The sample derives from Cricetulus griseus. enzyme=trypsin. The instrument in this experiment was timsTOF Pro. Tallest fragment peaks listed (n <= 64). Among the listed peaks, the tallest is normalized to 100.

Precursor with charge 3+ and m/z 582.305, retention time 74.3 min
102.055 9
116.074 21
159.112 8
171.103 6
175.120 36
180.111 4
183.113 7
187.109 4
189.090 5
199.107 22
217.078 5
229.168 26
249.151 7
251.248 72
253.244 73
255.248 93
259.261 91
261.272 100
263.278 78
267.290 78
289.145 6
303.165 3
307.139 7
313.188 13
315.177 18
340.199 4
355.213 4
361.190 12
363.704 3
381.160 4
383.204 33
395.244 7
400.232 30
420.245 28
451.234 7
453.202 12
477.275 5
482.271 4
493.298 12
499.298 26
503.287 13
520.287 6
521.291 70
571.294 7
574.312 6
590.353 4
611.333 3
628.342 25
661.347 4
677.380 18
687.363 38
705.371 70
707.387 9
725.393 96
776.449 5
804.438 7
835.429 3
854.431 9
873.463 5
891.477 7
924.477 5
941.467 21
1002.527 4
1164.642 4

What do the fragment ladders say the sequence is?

With m/z 582.305 and charge 3+, the precursor has a neutral mass of 1743.893 Da.

y series (read from the C-terminus; start 19.018, water plus a proton):
y1 175.120: +156.102 = R
y3 400.232: +225.112 = a gap (could be P + Q, in either order)
y4 499.298: +99.066 = V
y5 628.342: +129.044 = E
y6 725.393: +97.051 = P
y7 854.431: +129.038 = E
y8 941.467: +87.036 = S
From: last y ion; to: whole peptide (MH+); difference: 803.43 = residues not identified by this step

The b series is read from the N-terminus and starts from a proton (1.007):
b1 420.245: +419.238 = D with the terminal +304.21
b2 521.291: +101.046 = T
b4 705.371: +184.080 = a gap (could be P + S, in either order)
b5 804.438: +99.067 = V
b6 891.477: +87.039 = S

Combined: (+304.21)-DT[184.080 Da]VSEPEV[225.112 Da]R. These steps give only the mass of each gap.

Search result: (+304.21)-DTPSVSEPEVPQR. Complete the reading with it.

184.080 Da is PS, whose residues add up to 184.085.
225.112 Da is PQ, whose residues add up to 225.111.
Peptide mass: 1743.896 Da (calculated).

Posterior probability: 0.99
Peak assignments: y6 (725.393), b2 (521.291), b4 (705.371), b4-H2O (687.363), y1 (175.120), y3-NH3 (383.204), y3 (400.232), b1 (420.245), y4 (499.298), y5 (628.342), y8 (941.467), a4 (677.380), b2-H2O (503.287), a2 (493.298), y7 (854.431), imm E (102.055), y6-H2O (707.387), b6 (891.477), b5 (804.438), a5 (776.449), b6-H2O (873.463), y4-NH3 (482.271), a3 (590.353)